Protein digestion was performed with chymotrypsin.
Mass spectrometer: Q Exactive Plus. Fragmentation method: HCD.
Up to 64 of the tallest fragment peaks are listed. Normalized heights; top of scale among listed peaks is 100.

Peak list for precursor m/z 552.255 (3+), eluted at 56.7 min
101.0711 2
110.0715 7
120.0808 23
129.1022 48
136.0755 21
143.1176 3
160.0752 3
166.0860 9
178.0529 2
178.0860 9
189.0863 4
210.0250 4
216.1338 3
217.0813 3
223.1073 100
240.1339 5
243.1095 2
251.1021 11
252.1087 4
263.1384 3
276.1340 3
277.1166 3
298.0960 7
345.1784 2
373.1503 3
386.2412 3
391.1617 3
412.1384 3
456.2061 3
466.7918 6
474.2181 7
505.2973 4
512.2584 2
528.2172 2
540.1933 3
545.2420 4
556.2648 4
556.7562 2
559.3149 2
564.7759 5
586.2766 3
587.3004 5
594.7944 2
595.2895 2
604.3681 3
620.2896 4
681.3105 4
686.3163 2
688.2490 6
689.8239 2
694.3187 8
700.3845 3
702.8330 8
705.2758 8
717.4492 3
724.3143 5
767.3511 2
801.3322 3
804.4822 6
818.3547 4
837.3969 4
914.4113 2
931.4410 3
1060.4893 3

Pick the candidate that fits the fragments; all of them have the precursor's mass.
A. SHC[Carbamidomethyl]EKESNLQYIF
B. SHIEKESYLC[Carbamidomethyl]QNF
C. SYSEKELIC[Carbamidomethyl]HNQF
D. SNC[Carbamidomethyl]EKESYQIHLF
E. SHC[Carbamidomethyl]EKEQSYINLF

Option C, SYSEKELIC[Carbamidomethyl]HNQF.

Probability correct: 99%
Marked peaks: y1 at 166.0860, y4 at 545.2420, y5 at 705.2758, y6 at 818.3547, y7 at 931.4410, y8 at 1060.4893, y9²⁺ at 594.7944, y11²⁺ at 702.8330, b2 at 251.1021, b6 at 724.3143, b7 at 837.3969, b11²⁺ at 681.3105, y2-H2O at 276.1340, y2-NH3 at 277.1166, y3-NH3 at 391.1617, y4-NH3 at 528.2172, y5-NH3 at 688.2490, y6-NH3 at 801.3322, y7-NH3 at 914.4113, y9-NH3²⁺ at 586.2766, y11-NH3²⁺ at 694.3187, a2 at 223.1073, int(SE-CO) at 189.0863, int(SE) at 217.0813, int(NQ) at 243.1095, int(HN) at 252.1087, int(C[Carbamidomethyl]H) at 298.0960, int(SEK) at 345.1784, int(C[Carbamidomethyl]HN) at 412.1384, int(SEKE) at 474.2181, int(C[Carbamidomethyl]HNQ) at 540.1933, imm. Q at 101.0711, imm. H at 110.0715, imm. F at 120.0808, imm. Y at 136.0755
Probable second peptide in the scan: GLKSLVSKGTL/2 at m/z 551.85, with b4 at 386.2412, y5 at 505.2973, y6 at 604.3681, y7 at 717.4492, y8 at 804.4822